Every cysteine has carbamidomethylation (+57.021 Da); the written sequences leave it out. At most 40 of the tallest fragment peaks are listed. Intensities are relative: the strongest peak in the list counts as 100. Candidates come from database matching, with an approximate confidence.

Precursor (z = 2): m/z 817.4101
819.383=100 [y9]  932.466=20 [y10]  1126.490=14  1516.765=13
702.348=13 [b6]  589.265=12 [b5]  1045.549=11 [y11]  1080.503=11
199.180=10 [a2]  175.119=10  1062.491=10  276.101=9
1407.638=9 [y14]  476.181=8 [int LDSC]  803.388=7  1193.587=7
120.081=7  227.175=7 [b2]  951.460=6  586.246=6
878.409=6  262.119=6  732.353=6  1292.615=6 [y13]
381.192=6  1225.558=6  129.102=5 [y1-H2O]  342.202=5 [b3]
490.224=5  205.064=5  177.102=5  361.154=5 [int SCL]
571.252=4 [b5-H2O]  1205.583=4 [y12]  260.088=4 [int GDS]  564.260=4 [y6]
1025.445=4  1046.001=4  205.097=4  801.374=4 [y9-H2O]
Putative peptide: LLDSCLIPSASAGDSK (fairly confident, 90%)
PTMs: only the fixed ones | Elemental formula: C68H116N18O26S | Mass error: +1.7 ppm | Share of listed intensity explained: 60% | Bond coverage: 7 of 15 | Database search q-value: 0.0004 | Stretches of unproven order: P8-A10, S11-K16

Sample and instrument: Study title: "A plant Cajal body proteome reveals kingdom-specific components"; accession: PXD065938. Source organism: Nicotiana benthamiana. Recorded for this sample: material: leaf nuclear fractions and isolated Cajal bodies; extract: fluorescence-activated sorted nuclei and particles, crosslink reversed; method: label-free, Orbitrap Exploris 480, top20 HCD; pooled peak list. For digestion, trypsin was used. Peaks come from MaxQuant's processed lists, in which most multiply charged fragments are given as 1+.